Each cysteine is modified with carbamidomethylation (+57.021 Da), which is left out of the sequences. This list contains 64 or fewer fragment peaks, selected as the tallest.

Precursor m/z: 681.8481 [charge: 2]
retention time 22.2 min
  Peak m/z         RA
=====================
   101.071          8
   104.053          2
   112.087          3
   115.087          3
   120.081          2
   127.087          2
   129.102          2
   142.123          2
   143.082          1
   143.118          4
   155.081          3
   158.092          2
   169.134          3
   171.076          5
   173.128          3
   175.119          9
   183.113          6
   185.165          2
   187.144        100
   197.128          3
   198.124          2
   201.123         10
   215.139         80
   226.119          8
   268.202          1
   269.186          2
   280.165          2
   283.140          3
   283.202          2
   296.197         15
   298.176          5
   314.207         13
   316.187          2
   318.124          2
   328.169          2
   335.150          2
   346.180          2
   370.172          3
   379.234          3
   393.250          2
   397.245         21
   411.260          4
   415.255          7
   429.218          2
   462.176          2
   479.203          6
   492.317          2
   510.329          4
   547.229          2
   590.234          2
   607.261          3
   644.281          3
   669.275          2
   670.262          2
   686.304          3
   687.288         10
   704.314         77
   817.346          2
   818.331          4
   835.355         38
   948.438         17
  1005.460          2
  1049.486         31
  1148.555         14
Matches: {"TLVTIMPQGSCR": "high"}
Chemical formula: C56H99N17O18S2
Monoisotopic mass: 1361.6795 Da
Observed mass: 1361.682 Da
Order taken from the database: T1-L2, G9-S10
Assigned peaks: 187.144 [a(2)+], 215.139 [b(2)+], 704.314 [y(6)+], 835.355 [y(7)+], 1049.486 [y(9)+], 397.245 [b(4)-H2O+], 948.438 [y(8)+], 296.197 [b(3)-H2O+], 1148.555 [y(10)+], 314.207 [b(3)+], 201.123 [internal VT], 687.288 [y(6)-NH3+], 175.119 [y(1)+], 101.071 [immonium Q], 226.119 [internal PQ], 415.255 [b(4)+], 479.203 [y(4)+], 183.113 [internal VT-H2O], 510.329 [b(5)-H2O+], 818.331 [y(7)-NH3+], 197.128 [b(2)-H2O+], 283.140 [internal PQG], 173.128 [internal VT-CO], 607.261 [y(5)+], 112.087 [immonium R-NH3], 686.304 [y(6)-H2O+], 370.172 [internal PQGS], 104.053 [immonium M], 335.150 [y(2)+], 318.124 [y(2)-NH3+], 158.092 [y(1)-NH3+], 462.176 [y(4)-NH3+], 346.180 [internal TIM], 817.346 [y(7)-H2O+], 590.234 [y(5)-NH3+], 328.169 [internal TIM-H2O], 198.124 [internal PQ-CO]

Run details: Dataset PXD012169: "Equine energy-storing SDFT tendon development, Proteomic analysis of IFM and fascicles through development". Sample species: Equus caballus. Sample details: material: superficial digital flexor tendon interfascicular matrix; time: 1-2 years. Digestion protease: trypsin. Acquisition instrument: Q Exactive.